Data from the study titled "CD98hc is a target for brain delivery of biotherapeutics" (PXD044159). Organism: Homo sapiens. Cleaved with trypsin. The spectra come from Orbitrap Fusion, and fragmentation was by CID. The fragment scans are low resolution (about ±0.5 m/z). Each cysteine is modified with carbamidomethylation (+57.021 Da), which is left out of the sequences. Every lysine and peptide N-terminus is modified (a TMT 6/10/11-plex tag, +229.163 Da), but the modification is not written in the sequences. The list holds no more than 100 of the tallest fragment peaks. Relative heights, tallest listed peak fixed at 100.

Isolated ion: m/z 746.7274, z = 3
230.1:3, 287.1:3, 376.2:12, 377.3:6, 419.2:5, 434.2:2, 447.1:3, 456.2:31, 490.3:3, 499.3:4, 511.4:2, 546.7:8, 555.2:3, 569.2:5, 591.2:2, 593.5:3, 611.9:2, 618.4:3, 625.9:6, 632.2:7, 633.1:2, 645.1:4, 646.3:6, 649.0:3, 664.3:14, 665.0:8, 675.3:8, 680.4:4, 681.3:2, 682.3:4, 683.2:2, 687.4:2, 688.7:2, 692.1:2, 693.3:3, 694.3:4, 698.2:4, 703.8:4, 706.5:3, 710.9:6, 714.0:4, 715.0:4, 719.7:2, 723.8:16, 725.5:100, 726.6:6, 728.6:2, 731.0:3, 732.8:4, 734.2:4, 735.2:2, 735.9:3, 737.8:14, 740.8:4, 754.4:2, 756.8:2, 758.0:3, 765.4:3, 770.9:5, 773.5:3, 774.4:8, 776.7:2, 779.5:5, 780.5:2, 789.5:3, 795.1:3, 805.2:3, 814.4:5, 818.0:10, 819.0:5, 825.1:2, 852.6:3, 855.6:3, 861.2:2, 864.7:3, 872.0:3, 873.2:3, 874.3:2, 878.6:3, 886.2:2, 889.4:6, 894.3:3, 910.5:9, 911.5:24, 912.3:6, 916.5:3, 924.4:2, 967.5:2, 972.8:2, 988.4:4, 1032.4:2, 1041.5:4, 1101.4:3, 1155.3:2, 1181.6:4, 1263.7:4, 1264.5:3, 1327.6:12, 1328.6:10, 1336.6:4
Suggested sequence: GIVFQHPEIVAHM(+15.99)DLMR
Certainty: 98%
Other contenders: nothing close
Modifications: oxidation on M13
Share of listed intensity explained: 31%
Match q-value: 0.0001
Source protein: Laminin subunit alpha-2 (LAMA2, P24043)
Protein positions: 1209-1225
Species: Homo sapiens
Order not fixed by the main ion series: I2-V3, P7-I9, H12-D14, L15-M16
Fragment ions: 287.1 = b1, 419.2 = y3, 456.2 = b6++, 499.3 = b3, 646.3 = b4, 664.3 = y11++, 675.3 = b10++, 710.9 = b11++, 723.8 = y12-H2O++, 732.8 = y12++, 774.4 = b5, 889.4 = y7, 910.5 = b14++, 911.5 = b6, 912.3 = b6 iso1, 988.4 = y8, 1032.4 = b16++, 1327.6 = y11, 1328.6 = y11 iso1